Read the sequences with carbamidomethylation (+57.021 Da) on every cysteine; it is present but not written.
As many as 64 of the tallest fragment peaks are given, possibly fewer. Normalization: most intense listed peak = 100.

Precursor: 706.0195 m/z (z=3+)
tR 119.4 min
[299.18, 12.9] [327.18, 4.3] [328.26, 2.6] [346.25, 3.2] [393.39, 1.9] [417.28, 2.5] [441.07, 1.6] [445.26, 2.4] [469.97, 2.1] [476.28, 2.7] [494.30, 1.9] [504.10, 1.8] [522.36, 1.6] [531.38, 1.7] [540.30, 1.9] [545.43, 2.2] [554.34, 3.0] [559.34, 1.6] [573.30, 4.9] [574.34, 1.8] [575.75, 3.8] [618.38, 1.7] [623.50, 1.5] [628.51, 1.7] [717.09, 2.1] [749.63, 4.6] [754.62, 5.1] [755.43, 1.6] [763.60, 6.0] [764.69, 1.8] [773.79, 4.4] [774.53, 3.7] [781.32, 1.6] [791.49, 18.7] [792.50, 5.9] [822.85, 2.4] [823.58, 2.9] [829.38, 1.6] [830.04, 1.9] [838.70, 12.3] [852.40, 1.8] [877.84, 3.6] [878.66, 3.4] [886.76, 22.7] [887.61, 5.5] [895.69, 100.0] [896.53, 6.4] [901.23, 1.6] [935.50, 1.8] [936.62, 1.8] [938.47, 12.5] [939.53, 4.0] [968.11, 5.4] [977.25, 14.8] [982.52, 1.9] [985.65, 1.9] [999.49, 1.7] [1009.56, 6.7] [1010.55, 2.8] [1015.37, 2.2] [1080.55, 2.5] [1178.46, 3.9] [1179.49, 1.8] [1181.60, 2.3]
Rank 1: YYNEDLHTAAFSLPTFVK, probability 0.99
Mods: none
Formula: C100H142N22O29
Calculated monoisotopic mass: 2115.0313 Da
Mass error: +2.5 ppm
Bond coverage: 8 of 17
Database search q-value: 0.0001
From protein: S-adenosylmethionine decarboxylase proenzyme (speE, Q6MHD4)
Taxon: Bdellovibrio bacteriovorus
Order taken from the database: E4-H7, S12-K18
Fragment matches:
299.18: a2
327.18: b2
476.28: y4-H2O
554.34: b9++
573.30: y5-H2O
574.34: y5-H2O M+1
791.49: y7
792.50: y7 M+1
838.70: y15++
886.76: y16-H2O++ or y16-NH3++
895.69: y16++
938.47: y8
939.53: y8 M+1
977.25: y17++
1009.56: y9
1010.55: y9 M+1
1080.55: y10
1178.46: b10
1179.49: b10 M+1
1181.60: y11

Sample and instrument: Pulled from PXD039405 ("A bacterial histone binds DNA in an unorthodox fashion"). Conditions of this sample: organism: Bdellovibrio bacteriovorus; material: cells; extract: sucrose gradient top fraction (soluble cytosolic proteins); method: LTQ Orbitrap Velos, CID, 120 min stepped gradient. Proteins were cut into peptides with trypsin. MS/MS fragmentation: CID. Fragment m/z values are accurate only to about 0.5.